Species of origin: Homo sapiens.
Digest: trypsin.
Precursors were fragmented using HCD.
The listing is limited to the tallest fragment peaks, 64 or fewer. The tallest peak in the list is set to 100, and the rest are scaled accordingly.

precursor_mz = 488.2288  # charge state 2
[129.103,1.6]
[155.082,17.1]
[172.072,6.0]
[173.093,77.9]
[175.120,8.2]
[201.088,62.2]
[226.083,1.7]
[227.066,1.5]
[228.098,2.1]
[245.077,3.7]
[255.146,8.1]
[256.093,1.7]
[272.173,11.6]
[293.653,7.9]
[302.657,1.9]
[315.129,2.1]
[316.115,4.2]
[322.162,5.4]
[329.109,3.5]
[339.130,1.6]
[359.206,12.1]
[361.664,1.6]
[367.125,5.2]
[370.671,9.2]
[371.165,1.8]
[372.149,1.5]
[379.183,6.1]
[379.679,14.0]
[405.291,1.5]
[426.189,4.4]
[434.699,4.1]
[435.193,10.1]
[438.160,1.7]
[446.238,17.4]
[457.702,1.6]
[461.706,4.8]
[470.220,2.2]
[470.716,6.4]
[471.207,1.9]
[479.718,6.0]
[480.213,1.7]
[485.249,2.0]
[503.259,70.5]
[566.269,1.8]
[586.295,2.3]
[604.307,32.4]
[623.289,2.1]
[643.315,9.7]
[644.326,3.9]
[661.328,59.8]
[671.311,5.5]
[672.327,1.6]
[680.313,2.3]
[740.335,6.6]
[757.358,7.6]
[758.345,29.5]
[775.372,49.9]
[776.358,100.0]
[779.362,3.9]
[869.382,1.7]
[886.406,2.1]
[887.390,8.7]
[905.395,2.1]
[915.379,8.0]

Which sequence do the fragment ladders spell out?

Neutral mass 974.443 Da (precursor m/z 488.2288, 2+).

y ladder from the C-terminus, baseline water + proton = 19.018:
y1 175.120: +156.102 = R
y2 272.173: +97.053 = P
y3 359.206: +87.033 = S
y4 446.238: +87.032 = S
y5 503.259: +57.021 = G
y6 604.307: +101.048 = T
y7 661.328: +57.021 = G
y8 775.372: +114.044 = N
The gap from the last y ion to the whole peptide (MH+) is 200.08, which corresponds to a gap that fits A + E (order open)

Stepping through the b ions from the N-terminus, beginning from a proton (1.007):
b2 201.088: +200.081 = a gap that fits A + E (order open)
b3 315.129: +114.041 = N
b4 372.149: +57.020 = G

The steps fix {200.081}NGTGSSPR, where a mass stands for residues that they leave open.

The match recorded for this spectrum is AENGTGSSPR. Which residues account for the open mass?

200.081 Da is AE, whose residues add up to 200.080.
Calculated mass 974.442 Da; observed 974.443 Da.

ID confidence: secure, 99%
What each peak is: 175.120 is y1; 272.173 is y2; 359.206 is y3; 446.238 is y4; 503.259 is y5; 604.307 is y6; 302.657 is y6^2+; 661.328 is y7; 775.372 is y8; 201.088 is b2; 315.129 is b3; 372.149 is b4; 255.146 is y2-NH3; 485.249 is y5-H2O; 586.295 is y6-H2O; 293.653 is y6-H2O^2+; 643.315 is y7-H2O; 322.162 is y7-H2O^2+; 757.358 is y8-H2O; 758.345 is y8-NH3; 379.183 is y8-H2O^2+; 379.679 is y8-NH3^2+; 886.406 is y9-H2O; 887.390 is y9-NH3; 173.093 is a2; 479.718 is prec-NH3^2+; 172.072 is internal NG